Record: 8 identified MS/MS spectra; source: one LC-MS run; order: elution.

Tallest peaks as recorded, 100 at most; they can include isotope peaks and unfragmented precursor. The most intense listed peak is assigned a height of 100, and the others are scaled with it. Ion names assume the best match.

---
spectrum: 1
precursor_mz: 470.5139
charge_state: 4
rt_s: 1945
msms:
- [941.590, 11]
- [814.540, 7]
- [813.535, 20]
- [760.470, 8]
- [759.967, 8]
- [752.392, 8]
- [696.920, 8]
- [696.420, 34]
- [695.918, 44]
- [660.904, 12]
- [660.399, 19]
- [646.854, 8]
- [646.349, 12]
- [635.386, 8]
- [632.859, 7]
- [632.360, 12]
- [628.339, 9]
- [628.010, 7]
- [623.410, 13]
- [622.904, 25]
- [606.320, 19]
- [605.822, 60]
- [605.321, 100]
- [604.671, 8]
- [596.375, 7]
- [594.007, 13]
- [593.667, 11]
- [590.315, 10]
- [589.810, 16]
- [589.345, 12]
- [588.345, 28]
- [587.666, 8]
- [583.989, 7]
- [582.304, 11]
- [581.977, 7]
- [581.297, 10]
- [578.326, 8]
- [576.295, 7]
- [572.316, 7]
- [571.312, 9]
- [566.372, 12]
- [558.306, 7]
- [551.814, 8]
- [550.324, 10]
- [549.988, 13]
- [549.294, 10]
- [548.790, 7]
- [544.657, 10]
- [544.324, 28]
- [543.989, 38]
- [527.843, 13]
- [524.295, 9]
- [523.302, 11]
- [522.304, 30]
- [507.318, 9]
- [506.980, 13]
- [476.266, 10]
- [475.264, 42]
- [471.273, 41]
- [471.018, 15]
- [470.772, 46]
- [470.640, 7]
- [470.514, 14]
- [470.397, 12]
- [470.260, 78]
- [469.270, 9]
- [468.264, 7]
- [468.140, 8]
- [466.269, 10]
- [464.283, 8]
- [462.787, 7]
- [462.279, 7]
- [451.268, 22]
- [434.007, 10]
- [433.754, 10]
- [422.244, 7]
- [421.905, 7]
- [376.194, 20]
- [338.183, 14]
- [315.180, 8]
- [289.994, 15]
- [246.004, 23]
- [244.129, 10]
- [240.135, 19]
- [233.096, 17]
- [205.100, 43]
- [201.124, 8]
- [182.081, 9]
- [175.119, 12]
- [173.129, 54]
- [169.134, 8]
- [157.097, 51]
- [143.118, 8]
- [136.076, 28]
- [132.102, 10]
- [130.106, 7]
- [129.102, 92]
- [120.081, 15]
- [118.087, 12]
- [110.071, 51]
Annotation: y1 = 175.119, y3 = 376.194, y4 = 475.264, y5 = 588.345, b6 = 752.392, b10++ = 589.810, b11++ = 646.349, b10-NH3++ = 581.297, parent++++ = 470.514, H immonium = 110.071, y4 M+1 = 476.266, y5 M+1 = 589.345, b10++ M+1 = 590.315, b11++ M+1 = 646.854
Hits:
1) IMHRDVKPSNILVNSR	fairly high, 90%
Modifications: none
Elemental formula: C80H139N27O23S
Observed mass: 1878.026 Da

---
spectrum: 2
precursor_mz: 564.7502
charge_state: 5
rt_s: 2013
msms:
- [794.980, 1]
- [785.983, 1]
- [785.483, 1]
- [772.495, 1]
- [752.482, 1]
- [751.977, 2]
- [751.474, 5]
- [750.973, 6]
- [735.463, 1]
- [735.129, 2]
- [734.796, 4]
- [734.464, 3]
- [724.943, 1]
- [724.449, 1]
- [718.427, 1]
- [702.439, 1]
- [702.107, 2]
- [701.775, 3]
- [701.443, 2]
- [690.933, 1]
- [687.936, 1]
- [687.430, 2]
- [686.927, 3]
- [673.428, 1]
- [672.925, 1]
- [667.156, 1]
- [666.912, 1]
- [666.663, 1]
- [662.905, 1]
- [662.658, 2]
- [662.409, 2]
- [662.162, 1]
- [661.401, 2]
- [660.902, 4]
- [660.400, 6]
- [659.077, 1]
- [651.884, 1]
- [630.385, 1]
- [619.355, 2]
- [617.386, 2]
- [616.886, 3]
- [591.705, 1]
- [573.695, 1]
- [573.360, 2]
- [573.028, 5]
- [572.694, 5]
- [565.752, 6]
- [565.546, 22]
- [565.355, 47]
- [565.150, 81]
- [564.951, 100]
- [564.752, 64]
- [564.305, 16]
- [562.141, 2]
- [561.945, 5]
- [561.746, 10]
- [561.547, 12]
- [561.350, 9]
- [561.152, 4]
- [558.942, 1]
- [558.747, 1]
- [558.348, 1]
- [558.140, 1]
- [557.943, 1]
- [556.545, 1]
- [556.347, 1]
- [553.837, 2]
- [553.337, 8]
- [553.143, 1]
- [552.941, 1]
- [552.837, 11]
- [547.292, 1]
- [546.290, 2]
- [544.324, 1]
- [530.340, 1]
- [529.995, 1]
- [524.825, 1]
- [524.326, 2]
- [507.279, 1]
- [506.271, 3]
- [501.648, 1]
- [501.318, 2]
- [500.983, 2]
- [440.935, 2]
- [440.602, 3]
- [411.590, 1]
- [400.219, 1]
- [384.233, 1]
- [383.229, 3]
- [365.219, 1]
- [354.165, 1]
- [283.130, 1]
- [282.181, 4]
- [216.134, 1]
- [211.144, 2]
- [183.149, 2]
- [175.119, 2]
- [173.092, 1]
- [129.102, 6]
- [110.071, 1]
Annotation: y1 = 175.119, y8++ = 524.326, y9++ = 552.837, y10++ = 616.886, y10+++ = 411.590, y11++ = 660.400, y11+++ = 440.602, y12++ = 724.449, y18+++ = 701.443, y19+++ = 734.464, b4 = 506.271, b5 = 619.355, b6 = 718.427, b11++ = 630.385, b12++ = 686.927, b13++ = 750.973, b13+++ = 500.983, b14+++ = 529.995, b15+++ = 572.694, b16+++ = 591.705, y9-NH3++ = 544.324, y11-NH3++ = 651.884, b14-H2O++ = 785.483, parent-H2O^5 = 561.152, parent-NH3^5 = 561.350, parent^5 = 564.752, int. KS = 216.134, y11+++ M+1 = 440.935, b13+++ M+1 = 501.318, b13+++ M+2 = 501.648, b4 M+1 = 507.279, y8++ M+1 = 524.825, y9++ M+1 = 553.337, y9++ M+2 = 553.837, parent-NH3^5 M+1 = 561.547, parent-NH3^5 M+2 = 561.746, parent-NH3^5 M+3 = 561.945, parent^5 M+1 = 564.951, parent^5 M+2 = 565.150, parent^5 M+3 = 565.355, b15+++ M+1 = 573.028, b15+++ M+2 = 573.360, b15+++ M+3 = 573.695, y10++ M+1 = 617.386, y11++ M+1 = 660.902, y11++ M+2 = 661.401, b12++ M+1 = 687.430, b12++ M+2 = 687.936, y18+++ M+1 = 701.775, y18+++ M+2 = 702.107, y18+++ M+3 = 702.439, y19+++ M+1 = 734.796, y19+++ M+2 = 735.129, y19+++ M+3 = 735.463, b13++ M+1 = 751.474, b13++ M+2 = 751.977, b13++ M+3 = 752.482, b14-H2O++ M+1 = 785.983
Hits:
1) RYSVIVKSRGIIKSKGYILQAKRR	high, 99%
Modifications: none
Elemental formula: C127H223N41O31
Observed mass: 2818.715 Da

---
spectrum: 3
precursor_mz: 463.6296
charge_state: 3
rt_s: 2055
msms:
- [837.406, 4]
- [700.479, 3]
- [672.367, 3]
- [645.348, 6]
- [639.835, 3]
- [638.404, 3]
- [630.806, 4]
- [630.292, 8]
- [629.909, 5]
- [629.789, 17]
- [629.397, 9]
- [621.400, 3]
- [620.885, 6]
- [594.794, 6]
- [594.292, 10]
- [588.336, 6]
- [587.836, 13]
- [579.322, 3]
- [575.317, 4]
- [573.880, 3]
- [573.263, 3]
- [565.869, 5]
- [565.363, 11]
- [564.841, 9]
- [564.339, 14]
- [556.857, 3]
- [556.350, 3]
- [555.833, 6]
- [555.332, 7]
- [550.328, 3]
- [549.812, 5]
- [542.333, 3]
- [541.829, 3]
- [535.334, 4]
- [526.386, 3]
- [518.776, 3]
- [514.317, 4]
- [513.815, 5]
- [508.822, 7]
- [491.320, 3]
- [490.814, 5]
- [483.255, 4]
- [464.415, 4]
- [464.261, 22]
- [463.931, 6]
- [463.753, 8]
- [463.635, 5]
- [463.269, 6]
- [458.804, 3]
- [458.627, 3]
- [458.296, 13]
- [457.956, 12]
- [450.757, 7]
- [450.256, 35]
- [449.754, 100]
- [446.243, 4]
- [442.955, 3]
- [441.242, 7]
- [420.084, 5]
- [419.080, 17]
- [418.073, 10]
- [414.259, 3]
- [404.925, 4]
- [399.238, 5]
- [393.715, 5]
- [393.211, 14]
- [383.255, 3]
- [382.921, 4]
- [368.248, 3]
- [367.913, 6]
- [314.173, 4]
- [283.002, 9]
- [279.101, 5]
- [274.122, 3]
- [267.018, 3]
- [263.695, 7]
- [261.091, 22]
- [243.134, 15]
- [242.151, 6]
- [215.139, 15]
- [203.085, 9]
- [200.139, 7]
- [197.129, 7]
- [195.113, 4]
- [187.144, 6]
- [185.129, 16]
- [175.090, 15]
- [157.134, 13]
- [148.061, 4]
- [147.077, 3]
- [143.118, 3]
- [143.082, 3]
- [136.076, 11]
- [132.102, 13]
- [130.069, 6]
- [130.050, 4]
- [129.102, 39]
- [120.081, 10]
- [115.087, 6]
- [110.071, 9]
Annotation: y1 = 132.102, b4 = 526.386, b4++ = 263.695, b7++ = 458.296, b8++ = 508.822, b9++ = 565.363, b10++ = 629.397, y2-H2O = 242.151, y2-NH3 = 243.134, b9-H2O++ = 556.350, b10-NH3++ = 620.885, parent-NH3+++ = 457.956, F immonium = 120.081, b9-H2O++ M+1 = 556.857, b9++ M+1 = 565.869
Hits:
1) RKLKNFKTLQL	high, 99%
Modifications: none
Elemental formula: C64H113N19O15
Observed mass: 1387.867 Da

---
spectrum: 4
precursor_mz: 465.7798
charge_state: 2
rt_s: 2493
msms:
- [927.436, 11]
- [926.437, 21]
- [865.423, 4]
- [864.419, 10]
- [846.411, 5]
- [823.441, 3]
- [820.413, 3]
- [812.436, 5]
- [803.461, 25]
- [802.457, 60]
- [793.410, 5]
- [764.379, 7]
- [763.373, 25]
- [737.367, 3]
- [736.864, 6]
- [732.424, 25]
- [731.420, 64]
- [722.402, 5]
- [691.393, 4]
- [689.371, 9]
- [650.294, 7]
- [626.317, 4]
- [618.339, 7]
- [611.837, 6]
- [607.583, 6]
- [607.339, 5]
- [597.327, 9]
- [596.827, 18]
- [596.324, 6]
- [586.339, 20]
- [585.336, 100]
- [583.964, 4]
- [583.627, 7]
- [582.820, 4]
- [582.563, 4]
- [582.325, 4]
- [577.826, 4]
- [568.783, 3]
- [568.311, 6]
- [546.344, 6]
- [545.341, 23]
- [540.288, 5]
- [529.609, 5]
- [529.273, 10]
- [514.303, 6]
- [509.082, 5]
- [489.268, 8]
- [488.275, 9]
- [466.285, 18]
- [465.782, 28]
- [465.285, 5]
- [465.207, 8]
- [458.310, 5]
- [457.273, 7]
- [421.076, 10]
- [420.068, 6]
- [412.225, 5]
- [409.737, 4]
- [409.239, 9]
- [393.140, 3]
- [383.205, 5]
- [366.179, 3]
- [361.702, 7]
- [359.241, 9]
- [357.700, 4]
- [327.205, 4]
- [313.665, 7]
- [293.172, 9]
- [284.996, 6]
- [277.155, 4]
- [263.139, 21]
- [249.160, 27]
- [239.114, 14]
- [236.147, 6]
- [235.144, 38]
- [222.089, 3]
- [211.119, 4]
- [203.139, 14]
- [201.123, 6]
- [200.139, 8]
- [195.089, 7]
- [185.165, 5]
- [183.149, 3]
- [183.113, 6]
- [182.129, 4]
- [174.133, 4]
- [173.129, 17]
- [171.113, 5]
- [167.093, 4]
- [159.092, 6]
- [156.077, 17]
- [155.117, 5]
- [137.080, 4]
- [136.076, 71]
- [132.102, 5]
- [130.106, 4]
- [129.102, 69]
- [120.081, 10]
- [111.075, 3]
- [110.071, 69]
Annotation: y1 = 132.102, y3 = 359.241, y4 = 458.310, y5 = 545.341, y6 = 731.420, y7 = 802.457, b2 = 200.139, y6-NH3++ = 357.700, b2-H2O = 182.129, b2-NH3 = 183.113, parent++ = 465.782, W immonium = 159.092, parent++ M+1 = 466.285, y5 M+1 = 546.344, y6 M+1 = 732.424, y7 M+1 = 803.461
Hits:
1) KAWSVARL	high, 99%
Modifications: none
Elemental formula: C43H71N13O10
Observed mass: 929.545 Da

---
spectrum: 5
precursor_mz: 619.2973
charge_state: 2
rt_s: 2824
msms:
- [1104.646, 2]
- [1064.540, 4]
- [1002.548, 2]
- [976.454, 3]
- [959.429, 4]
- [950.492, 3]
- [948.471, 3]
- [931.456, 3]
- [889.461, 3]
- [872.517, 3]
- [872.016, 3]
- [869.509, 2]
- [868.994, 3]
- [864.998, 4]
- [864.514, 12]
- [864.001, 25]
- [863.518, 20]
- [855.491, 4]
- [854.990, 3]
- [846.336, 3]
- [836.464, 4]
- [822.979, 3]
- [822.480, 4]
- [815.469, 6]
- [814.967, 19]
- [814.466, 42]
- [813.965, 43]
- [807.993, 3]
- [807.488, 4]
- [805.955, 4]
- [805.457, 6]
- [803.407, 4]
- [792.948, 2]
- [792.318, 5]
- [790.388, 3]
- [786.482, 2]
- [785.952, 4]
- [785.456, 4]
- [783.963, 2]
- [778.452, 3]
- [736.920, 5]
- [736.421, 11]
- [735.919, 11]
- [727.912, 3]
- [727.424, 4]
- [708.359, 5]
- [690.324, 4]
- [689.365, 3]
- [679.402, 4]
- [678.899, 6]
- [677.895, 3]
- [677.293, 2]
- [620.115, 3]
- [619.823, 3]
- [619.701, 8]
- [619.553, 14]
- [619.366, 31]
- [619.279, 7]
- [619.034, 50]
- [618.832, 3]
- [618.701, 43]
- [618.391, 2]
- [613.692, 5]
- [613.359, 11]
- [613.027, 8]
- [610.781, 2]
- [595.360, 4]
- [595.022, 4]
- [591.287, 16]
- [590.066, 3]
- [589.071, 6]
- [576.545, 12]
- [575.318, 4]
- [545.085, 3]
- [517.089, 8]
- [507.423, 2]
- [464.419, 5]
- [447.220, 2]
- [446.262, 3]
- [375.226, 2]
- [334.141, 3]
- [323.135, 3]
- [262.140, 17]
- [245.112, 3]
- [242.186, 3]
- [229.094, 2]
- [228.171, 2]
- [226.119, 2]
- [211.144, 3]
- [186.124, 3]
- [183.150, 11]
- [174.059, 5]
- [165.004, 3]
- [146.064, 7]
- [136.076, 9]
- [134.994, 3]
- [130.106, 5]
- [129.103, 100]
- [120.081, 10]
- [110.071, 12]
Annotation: y2 = 262.140, y3 = 375.226, y4 = 446.262, y6 = 708.359, y7 = 836.464, y8 = 950.492, y9 = 1064.540, b1 = 174.059, b8 = 976.454, y2-NH3 = 245.112, b7-NH3 = 846.336, b8-NH3 = 959.429, a1 = 146.064, parent-NH3++ = 610.781, F immonium = 120.081
Hits:
1) [Acetyl]-MNNKFDALKD	fairly high, 90%
Modifications: acetylation on the N-terminus
Elemental formula: C53H84N14O18S
Observed mass: 1236.580 Da

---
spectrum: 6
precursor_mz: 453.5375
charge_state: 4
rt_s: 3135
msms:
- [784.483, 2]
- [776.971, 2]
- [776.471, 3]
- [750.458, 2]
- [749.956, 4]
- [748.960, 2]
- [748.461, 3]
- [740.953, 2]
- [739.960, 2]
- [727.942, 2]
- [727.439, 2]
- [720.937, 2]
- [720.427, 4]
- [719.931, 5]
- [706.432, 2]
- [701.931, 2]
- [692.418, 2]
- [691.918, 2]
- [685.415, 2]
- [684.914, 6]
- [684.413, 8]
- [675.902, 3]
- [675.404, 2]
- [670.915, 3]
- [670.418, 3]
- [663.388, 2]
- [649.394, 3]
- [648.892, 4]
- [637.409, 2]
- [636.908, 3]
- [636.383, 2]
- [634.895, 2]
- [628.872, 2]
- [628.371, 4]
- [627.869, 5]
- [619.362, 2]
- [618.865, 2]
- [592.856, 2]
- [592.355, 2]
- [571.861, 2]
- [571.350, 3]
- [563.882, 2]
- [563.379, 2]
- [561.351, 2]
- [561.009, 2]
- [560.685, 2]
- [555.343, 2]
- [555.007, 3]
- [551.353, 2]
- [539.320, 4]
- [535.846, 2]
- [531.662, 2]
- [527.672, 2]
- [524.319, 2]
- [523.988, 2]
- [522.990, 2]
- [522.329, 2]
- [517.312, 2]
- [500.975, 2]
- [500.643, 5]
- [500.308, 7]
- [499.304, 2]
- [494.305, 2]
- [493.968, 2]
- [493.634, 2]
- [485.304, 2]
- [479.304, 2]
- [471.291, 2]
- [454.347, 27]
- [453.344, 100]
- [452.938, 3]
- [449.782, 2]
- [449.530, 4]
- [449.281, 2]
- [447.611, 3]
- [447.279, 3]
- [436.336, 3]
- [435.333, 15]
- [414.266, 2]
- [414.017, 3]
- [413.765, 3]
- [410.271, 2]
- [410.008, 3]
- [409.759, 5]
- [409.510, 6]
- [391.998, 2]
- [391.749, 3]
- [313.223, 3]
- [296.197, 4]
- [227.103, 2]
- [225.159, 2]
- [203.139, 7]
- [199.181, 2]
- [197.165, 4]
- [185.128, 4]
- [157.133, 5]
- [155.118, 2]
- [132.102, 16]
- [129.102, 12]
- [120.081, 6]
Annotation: y1 = 132.102, y2 = 203.139, y10++ = 563.379, y11++ = 636.908, y13++ = 749.956, y13+++ = 500.308, b3 = 313.223, b4 = 410.271, b5 = 539.320, b11++ = 627.869, b12++ = 691.918, b13++ = 748.461, b13+++ = 499.304, b15+++ = 560.685, y2-H2O = 185.128, y13-H2O++ = 740.953, y14-H2O++ = 776.471, b2-NH3 = 225.159, b3-NH3 = 296.197, b11-H2O++ = 618.865, parent-NH3++++ = 449.281, F immonium = 120.081, parent-NH3++++ M+1 = 449.530, parent-NH3++++ M+2 = 449.782, y13+++ M+1 = 500.643, y13+++ M+2 = 500.975, y10++ M+1 = 563.882, b11-H2O++ M+1 = 619.362, b11++ M+1 = 628.371, b11++ M+2 = 628.872, y11++ M+1 = 637.409, b12++ M+1 = 692.418, b13++ M+1 = 748.960, y13++ M+1 = 750.458, y14-H2O++ M+1 = 776.971
Hits:
1) KLAPEFAKRNVKLIAL	high, 99%
Modifications: none
Elemental formula: C85H147N23O20
Observed mass: 1810.121 Da

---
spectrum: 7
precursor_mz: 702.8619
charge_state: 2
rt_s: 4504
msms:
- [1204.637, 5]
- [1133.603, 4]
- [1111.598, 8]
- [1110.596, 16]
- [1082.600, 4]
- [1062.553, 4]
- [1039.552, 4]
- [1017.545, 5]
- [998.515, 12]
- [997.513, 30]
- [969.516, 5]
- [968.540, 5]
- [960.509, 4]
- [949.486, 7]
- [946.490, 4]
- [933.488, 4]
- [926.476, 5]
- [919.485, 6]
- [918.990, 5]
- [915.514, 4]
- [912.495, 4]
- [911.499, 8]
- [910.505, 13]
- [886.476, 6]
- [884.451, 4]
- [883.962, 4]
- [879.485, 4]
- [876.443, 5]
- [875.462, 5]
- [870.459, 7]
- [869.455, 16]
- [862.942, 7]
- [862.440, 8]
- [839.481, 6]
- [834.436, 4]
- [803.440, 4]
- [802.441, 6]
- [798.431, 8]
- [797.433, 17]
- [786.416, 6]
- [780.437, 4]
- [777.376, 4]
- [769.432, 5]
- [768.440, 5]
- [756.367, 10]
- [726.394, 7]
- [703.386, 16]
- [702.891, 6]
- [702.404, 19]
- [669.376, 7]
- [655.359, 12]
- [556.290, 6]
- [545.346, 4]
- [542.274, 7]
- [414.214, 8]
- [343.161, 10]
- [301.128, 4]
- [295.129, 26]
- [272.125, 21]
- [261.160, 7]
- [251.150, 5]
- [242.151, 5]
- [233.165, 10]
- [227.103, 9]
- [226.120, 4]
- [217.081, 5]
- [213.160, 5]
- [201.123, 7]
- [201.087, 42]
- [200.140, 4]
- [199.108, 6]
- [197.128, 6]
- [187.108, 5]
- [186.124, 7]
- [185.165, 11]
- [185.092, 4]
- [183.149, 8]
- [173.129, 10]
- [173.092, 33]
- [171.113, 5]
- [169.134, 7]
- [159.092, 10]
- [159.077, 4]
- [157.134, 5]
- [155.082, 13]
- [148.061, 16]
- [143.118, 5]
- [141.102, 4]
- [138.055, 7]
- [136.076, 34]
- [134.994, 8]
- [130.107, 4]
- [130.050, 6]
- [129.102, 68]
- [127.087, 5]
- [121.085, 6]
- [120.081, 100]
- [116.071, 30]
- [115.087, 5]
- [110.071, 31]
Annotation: y1 = 148.061, y2 = 295.129, y6 = 786.416, y7 = 949.486, y9 = 1133.603, y10 = 1204.637, b2 = 201.087, b3 = 272.125, b4 = 343.161, b7 = 756.367, b8 = 869.455, b9 = 997.513, b10 = 1110.596, y1-H2O = 130.050, a2 = 173.092, a9 = 969.516, a10 = 1082.600, int. LF-CO = 233.165, int. LQ = 242.151, int. HL = 251.150, int. LF = 261.160, int. YH = 301.128, int. IYH = 414.214, int. YHLQ = 542.274, H immonium = 110.071, F immonium = 120.081, Y immonium = 136.076, F immonium M+1 = 121.085, b8 M+1 = 870.459, b9 M+1 = 998.515, b10 M+1 = 1111.598
Hits:
1) AEAAIYHLQLFE	high, 99%
Modifications: none
Elemental formula: C66H97N15O19
Observed mass: 1403.709 Da

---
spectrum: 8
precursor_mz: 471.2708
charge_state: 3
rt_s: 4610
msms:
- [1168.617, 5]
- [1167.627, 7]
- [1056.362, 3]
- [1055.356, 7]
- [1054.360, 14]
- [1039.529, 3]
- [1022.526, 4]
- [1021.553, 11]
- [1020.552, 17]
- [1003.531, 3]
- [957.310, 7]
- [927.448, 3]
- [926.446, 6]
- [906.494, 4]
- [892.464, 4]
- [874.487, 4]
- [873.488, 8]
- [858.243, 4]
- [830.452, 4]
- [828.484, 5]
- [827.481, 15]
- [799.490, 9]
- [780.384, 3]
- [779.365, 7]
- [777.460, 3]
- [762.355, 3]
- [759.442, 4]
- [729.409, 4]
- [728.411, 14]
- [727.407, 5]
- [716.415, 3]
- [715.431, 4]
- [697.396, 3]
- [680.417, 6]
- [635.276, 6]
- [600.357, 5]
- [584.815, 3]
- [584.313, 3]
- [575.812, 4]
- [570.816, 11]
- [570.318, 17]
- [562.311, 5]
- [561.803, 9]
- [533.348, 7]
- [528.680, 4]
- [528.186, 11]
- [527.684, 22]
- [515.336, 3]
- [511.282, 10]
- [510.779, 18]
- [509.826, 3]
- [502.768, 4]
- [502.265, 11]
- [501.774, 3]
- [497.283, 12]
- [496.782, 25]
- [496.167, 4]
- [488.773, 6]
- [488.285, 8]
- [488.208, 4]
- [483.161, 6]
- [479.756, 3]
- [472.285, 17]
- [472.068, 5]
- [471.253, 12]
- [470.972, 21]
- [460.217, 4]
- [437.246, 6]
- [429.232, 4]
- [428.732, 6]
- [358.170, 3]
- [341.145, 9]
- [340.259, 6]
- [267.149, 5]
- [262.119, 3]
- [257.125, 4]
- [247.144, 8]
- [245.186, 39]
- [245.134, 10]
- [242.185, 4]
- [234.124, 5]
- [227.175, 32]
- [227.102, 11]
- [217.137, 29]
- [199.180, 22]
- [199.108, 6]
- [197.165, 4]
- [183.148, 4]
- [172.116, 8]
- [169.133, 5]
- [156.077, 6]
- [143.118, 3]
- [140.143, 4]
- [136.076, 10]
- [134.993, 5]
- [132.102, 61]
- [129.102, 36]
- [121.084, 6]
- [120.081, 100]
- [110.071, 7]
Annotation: y1 = 132.102, y2 = 245.186, b2 = 242.185, b4 = 533.348, b6 = 759.442, b7 = 873.488, b7++ = 437.246, b8 = 1020.552, b8++ = 510.779, b9 = 1167.627, b9++ = 584.313, y2-H2O = 227.175, b4-H2O = 515.336, b7-NH3++ = 428.732, b8-NH3 = 1003.531, b8-H2O++ = 501.774, b8-NH3++ = 502.265, int. PEN = 341.145, F immonium = 120.081, Y immonium = 136.076, F immonium M+1 = 121.084, b7-NH3++ M+1 = 429.232, b8-NH3++ M+1 = 502.768, b8++ M+1 = 511.282, b9++ M+1 = 584.815, b7 M+1 = 874.487, b8 M+1 = 1021.553
Hits:
1) KIKYPENFFLL	high, 99%
Modifications: none
Elemental formula: C71H106N14O16
Observed mass: 1410.791 Da

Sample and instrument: Species in the dataset: Escherichia coli and Homo sapiens. The study asks whether proteasome-derived peptides act as antimicrobial defense peptides and how proteasome composition changes during bacterial infection. A549 lung epithelial cells were infected with Salmonella enterica for 1 or 4 hours in triplicate and analysed by whole-cell shotgun proteomics, peptidomics of proteasome-derived peptides (MAPP) and proteasome pull-down proteomics. Recorded for this sample: strain: A549; material: cells. Prep note: protease digestion skipped. Instrument and fragmentation method: Orbitrap Exploris 480, HCD.